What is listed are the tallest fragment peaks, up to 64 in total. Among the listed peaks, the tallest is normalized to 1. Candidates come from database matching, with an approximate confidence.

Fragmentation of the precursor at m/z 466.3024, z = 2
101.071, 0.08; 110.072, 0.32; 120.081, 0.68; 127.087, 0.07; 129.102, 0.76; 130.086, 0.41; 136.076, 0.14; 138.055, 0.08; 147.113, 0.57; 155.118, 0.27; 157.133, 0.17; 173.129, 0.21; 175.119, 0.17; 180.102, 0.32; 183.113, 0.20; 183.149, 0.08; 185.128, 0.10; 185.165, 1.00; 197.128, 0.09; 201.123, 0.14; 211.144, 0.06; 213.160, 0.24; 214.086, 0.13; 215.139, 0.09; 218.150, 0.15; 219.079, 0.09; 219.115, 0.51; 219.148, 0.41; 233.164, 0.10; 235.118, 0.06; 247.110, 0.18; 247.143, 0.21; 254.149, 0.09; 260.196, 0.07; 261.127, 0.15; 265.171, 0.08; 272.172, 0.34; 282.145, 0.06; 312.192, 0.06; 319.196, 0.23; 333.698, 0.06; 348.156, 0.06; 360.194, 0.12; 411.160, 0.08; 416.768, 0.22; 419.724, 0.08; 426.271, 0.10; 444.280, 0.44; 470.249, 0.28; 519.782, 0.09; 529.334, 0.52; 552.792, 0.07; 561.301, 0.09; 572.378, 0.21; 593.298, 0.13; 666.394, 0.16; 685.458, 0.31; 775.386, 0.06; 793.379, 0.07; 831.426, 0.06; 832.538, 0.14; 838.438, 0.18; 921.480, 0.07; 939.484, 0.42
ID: VFIKPSIK (prob. 99%)
Chemical formula: C46H78N10O10
Precursor error: +0.0 ppm
Matched intensity: 34%
Bonds covered: 6 of 7
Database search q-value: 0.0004
Protein's organism: Mus musculus
Residues the ladder does not order: P5-S6
Peak identities: 120.081 -> imm(F); 129.102 -> y1-H2O; 130.086 -> y1-NH3; 147.113 -> y1; 219.148 -> a2; 247.143 -> b2; 260.196 -> y2; 416.768 -> y7^2; 426.271 -> y4-H2O; 444.280 -> y4; 572.378 -> y5; 685.458 -> y6; 832.538 -> y7
Looks chimeric with: VIM(ox)VTGDHPITAK (3+), giving 213.160 -> b2; 218.150 -> y2; 319.196 -> y3; 360.194 -> b3; 529.334 -> y5; 666.394 -> y6; 838.438 -> y8; 939.484 -> y9

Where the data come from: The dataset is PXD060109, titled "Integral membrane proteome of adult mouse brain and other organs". The sample was sourced from Mus musculus. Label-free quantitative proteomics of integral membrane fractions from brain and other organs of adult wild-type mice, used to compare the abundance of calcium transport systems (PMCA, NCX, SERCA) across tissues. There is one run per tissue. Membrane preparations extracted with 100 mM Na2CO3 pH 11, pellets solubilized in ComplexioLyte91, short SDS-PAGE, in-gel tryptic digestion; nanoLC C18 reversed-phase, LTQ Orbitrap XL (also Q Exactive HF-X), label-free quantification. Protein digestion was performed with trypsin.